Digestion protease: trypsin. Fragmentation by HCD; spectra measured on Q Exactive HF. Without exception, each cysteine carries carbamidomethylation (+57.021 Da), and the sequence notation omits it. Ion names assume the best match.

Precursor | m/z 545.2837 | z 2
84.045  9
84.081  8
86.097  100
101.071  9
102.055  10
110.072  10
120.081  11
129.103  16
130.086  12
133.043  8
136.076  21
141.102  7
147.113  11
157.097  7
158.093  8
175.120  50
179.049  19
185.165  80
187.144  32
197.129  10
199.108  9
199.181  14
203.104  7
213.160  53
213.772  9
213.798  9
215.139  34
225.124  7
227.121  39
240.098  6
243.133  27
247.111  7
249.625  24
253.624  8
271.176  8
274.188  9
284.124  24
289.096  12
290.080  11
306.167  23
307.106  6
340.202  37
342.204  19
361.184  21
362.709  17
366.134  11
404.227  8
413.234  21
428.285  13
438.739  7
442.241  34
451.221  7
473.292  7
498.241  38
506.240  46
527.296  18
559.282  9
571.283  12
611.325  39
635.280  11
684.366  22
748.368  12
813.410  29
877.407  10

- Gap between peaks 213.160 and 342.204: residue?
  The interval measures 129.044 and matches glutamate (E), residue mass 129.043.

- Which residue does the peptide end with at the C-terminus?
  That is arginine (R).

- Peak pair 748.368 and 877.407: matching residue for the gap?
  They sit 129.039 apart, and that matches glutamate (E) (residue mass 129.043).

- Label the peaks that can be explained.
  imm(E-H2O) 84.045
imm(L/I) 86.097
imm(E) 102.055
y1-NH3+ 158.093
y1+ 175.120
a2+ 185.165
b2+ 213.160
y4++ 253.624
b3+ 342.204
y4-CH4SO+ 442.241
y4+ 506.240
y5-CH4SO+ 571.283
y5+ 635.280
y6-CH4SO+ 684.366
y6+ 748.368
y7-CH4SO+ 813.410
y7+ 877.407

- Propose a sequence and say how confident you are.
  {"VLELEPSM[Oxidation]R": 0.98}

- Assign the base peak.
  m/z 86.097 is imm(L/I): the immonium ion of leucine or isoleucine.